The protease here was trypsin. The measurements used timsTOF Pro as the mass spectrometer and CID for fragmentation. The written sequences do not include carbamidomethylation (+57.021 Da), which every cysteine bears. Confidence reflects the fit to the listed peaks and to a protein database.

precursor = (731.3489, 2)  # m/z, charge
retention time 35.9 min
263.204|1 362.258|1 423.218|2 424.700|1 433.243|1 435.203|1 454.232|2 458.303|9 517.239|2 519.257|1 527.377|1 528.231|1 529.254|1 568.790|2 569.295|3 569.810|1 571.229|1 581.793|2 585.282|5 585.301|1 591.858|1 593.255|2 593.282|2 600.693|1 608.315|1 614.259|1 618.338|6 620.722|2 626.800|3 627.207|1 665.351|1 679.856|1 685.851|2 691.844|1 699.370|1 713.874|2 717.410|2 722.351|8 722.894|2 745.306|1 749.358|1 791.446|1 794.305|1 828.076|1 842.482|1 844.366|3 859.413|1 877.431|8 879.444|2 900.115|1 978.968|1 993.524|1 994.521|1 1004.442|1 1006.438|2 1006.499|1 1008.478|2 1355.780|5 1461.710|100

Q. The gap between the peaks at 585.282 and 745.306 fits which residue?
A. Delta = 160.024; match: cysteine (C) with carbamidomethylation (residue mass 160.031).

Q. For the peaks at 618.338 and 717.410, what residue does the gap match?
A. Here the gap is 99.072, a match for valine (V) with its residue mass of 99.068.

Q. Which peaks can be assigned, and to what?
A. 458.303 y4; 618.338 y5; 717.410 y6; 877.431 y7; 1008.478 y8; 568.790 y9²⁺; 454.232 b4; 585.282 b5; 745.306 b6; 844.366 b7; 859.413 y7-H2O; 593.255 b10-NH3²⁺; 722.351 p-H2O²⁺; 1461.710 p; 569.295 y9²⁺ isotope

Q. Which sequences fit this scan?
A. [Gln->pyro-Glu]-QVDKMCVCPTLK [very strong]

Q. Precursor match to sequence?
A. From the calculated m/z, 731.3486, an error of +0.5 ppm follows.

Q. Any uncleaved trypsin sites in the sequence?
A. Missed cleavage count: 1; located after K4.

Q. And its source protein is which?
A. 2S seed storage protein 5 (SESA5, Q9FH31), residues 108 to 119.